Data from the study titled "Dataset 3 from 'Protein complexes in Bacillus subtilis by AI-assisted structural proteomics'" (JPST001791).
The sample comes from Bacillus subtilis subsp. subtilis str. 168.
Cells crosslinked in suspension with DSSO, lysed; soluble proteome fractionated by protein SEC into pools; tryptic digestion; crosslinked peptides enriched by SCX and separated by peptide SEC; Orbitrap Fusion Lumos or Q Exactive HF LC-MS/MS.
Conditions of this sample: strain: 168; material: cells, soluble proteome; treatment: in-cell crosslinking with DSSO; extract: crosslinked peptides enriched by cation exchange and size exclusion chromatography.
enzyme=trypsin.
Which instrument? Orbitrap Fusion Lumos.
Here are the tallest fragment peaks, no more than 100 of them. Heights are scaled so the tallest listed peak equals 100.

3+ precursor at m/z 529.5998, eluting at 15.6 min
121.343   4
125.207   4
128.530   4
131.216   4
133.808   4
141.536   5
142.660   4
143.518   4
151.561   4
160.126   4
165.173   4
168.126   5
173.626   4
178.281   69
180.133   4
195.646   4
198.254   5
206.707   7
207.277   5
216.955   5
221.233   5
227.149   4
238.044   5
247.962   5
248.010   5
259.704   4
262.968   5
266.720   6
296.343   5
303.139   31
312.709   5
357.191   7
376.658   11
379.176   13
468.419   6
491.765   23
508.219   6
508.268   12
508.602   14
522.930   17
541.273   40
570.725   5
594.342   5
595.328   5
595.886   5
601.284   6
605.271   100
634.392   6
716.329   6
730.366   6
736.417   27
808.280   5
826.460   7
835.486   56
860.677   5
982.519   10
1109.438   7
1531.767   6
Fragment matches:
- 303.139: y5^2+
- 376.658: y6^2+
- 379.176: y3
- 491.765: b9^2+
- 508.219: y4
- 508.268: precursor-CH4SO^3+
- 508.602: precursor-CH4SO^3+ isotope
- 541.273: y5-CH4SO
- 594.342: b5
- 605.271: y5
- 736.417: b7
- 835.486: b8
- 982.519: b9
Interpretation: MLLHVAAVM[Oxidation]PEGM[Oxidation]R (good)
Molecular formula: C67H115N19O19S3
Theoretical neutral mass: 1585.7779 Da
Cleavages seen: 6 of 13
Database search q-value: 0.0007
From protein: Asparagine synthetase [glutamine-hydrolyzing] 1 (asnB, P54420)
Position in protein: 394-407
Order not fixed by the main ion series: M1-V5, G12-R14